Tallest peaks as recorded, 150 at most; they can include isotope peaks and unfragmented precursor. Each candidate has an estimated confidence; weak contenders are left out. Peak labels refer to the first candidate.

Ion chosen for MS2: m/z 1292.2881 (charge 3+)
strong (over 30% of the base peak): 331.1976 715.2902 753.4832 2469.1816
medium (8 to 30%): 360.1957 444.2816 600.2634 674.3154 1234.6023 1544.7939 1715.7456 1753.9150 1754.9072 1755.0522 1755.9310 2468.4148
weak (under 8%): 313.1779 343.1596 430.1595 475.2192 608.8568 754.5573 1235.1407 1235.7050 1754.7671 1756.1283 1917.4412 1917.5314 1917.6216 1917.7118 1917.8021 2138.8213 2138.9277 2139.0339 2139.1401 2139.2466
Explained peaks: 331.1976 y3; 444.2816 y4; 753.4832 y7; 1234.6023 y22(2+); 360.1957 b3; 475.2192 b4; 674.3154 b6; 343.1596 internal-VDQ; 600.2634 internal-PPEFE; 715.2902 internal-PPEFED
Call: M(ox)IVDQADLDFGDAPPEFEDPIMGDLMKDPVILPSK
Match probability: 0.60
Close rivals: n/a
Measured neutral mass: 3873.842 Da

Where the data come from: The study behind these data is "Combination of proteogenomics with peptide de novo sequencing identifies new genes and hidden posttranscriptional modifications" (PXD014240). This one is from Sordaria macrospora. Sample conditions: strain: R19027 (wild type); genotype: wild type; genome: PRJNA391581; material: mycelium; time: 7 days; medium: BMM liquid medium; method: trypsin digestion, pH 8. enzyme=trypsin.